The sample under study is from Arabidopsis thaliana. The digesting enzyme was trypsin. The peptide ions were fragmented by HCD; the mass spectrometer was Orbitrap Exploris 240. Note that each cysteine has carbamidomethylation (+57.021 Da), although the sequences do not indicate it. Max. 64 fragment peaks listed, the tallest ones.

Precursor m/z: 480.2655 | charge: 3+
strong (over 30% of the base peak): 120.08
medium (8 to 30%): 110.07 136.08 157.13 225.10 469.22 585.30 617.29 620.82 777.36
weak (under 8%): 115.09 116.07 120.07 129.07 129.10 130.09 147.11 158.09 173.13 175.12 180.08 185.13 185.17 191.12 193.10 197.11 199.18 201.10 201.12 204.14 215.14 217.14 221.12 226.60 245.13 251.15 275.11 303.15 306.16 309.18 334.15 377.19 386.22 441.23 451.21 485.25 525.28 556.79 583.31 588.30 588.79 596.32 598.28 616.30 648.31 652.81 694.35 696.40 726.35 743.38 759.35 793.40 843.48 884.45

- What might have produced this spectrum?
  RPGVDAFLEHLGK
Certainty: 99%

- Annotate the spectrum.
  - 147.11: y(1)
- 204.14: y(2)
- 696.40: y(6)
- 843.48: y(7)
- 525.28: b(5)
- 596.32: b(6)
- 743.38: b(7)
- 129.10: y(1)-H2O
- 130.09: y(1)-NH3
- 110.07: Imm-H
- 120.08: Imm-F